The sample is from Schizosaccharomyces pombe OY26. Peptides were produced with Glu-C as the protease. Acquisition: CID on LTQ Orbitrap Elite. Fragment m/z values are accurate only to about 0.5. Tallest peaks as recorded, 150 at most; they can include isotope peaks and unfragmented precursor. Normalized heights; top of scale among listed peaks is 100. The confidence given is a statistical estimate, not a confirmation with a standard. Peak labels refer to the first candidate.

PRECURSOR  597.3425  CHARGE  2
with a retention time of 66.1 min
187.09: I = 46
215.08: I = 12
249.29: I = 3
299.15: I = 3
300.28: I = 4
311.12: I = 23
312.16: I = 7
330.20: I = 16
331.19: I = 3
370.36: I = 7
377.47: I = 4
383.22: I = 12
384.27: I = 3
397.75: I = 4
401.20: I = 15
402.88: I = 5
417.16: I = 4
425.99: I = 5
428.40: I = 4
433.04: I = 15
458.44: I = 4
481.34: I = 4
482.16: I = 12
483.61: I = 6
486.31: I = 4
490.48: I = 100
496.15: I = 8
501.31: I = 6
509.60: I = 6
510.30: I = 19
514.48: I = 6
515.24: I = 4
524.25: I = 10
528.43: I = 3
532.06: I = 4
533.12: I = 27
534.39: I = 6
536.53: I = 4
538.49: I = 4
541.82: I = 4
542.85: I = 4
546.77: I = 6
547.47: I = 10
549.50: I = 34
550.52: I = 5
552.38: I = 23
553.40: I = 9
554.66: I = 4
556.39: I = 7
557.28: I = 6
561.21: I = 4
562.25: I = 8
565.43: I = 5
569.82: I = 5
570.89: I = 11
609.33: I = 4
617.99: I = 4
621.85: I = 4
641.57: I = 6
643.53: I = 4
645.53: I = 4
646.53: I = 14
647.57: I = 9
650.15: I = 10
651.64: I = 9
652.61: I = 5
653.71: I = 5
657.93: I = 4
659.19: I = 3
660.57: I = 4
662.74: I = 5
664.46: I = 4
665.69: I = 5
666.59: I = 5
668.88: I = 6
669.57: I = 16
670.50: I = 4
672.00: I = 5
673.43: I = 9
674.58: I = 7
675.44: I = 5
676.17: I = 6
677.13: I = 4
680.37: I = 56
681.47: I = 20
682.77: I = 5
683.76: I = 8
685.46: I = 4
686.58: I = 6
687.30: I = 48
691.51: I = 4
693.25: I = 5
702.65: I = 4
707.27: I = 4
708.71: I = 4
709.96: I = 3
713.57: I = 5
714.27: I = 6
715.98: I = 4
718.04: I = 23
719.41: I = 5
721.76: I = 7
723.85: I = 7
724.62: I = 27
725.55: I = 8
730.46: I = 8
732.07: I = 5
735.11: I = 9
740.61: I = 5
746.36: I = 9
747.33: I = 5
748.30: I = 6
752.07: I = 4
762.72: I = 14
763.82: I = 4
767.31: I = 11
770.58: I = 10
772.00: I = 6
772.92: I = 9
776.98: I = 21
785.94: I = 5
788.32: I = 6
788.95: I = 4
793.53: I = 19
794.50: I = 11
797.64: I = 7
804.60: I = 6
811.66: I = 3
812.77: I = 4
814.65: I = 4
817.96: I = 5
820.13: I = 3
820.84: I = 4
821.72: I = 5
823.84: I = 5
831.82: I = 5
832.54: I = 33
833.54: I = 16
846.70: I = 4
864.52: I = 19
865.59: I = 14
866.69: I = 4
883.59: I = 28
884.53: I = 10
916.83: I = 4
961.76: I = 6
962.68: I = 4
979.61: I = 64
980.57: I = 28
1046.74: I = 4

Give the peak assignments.
a2 (187.09) | b2 (215.08) | y2 (311.12) | b3 (330.20) | b4-18 (383.22) | b4-18 isotope (384.27) | b4 (401.20) | y7^2 (433.04) | y8^2 (490.48) | y4 (552.38) | y4 isotope (553.40) | y5 (680.37) | y5 isotope (681.47) | b7 (770.58) | y6 (793.53) | y6 isotope (794.50) | y7 (864.52) | b8 (883.59) | b8 isotope (884.53) | y8 (979.61) | y8 isotope (980.57) | b9 (1046.74)

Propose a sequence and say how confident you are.
TIDAIKKIYE
Probability: 99%

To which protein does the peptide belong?
Threonine synthase (thrc, Q42598), residues 404 to 413.

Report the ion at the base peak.
The m/z 490.48 peak is y8^2, meaning the last 8 residues (DAIKKIYE), charge 2+.

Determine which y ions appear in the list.
y2, y4, y5, y6, y7 and y8.

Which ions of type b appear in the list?
b2, b3, b4, b7, b8 and b9.